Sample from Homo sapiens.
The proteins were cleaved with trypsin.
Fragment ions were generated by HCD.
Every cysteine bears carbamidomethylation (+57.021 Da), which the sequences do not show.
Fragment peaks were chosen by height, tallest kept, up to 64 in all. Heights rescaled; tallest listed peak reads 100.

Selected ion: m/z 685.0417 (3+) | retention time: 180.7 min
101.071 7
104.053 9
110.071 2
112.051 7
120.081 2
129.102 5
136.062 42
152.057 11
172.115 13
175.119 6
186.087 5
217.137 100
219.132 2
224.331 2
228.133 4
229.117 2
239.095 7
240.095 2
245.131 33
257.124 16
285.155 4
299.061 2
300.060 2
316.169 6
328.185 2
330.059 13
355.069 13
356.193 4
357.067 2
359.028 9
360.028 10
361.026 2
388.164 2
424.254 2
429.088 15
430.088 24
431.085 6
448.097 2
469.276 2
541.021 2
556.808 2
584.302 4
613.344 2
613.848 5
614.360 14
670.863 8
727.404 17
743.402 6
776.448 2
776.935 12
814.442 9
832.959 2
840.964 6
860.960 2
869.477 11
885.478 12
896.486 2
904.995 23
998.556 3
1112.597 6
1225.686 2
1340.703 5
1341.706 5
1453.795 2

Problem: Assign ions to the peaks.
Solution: y1 +R = 175.119, y5 = 614.360, y6 +E = 743.402, y7 +A = 814.442, y8 +A = 885.478, y9 +L = 998.556, y10 +N = 1112.597, y10 2+ = 556.808, y11 +I = 1225.686, y11 2+ = 613.344, y12 +D = 1340.703, y12 2+ = 670.863, y13 +L = 1453.795, y13 2+ = 727.404, y14 2+ +V = 776.935, y15 2+ +Q = 840.964, y16 2+ +G = 869.477, y17 2+ +A = 904.995, b2 +MI = 245.131, b3 +A = 316.169, b16 2+ = 832.959, y16-NH3 2+ = 860.960, y17-NH3 2+ = 896.486, a2 = 217.137, internal-GQ = 186.087, internal-QV = 228.133, internal-LD = 229.117, internal-AGQ = 257.124, internal-GQV = 285.155, internal-VLD = 328.185, internal-AGQV = 356.193, immonium Q = 101.071, immonium M = 104.053, y12 isotope = 1341.706

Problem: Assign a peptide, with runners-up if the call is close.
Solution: MIAGQVLDINLAAEPKVN(+0.98)R
Match confidence: 0.99
Could also be: none

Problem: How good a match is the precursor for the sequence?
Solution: The deviation from the calculated m/z of 685.0419 is -0.2 ppm.

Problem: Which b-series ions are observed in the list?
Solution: b2, b3 and b16.

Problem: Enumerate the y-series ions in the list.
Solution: y1, y5, y6, y7, y8, y9, y10, y11, y12, y13, y14, y15, y16 and y17.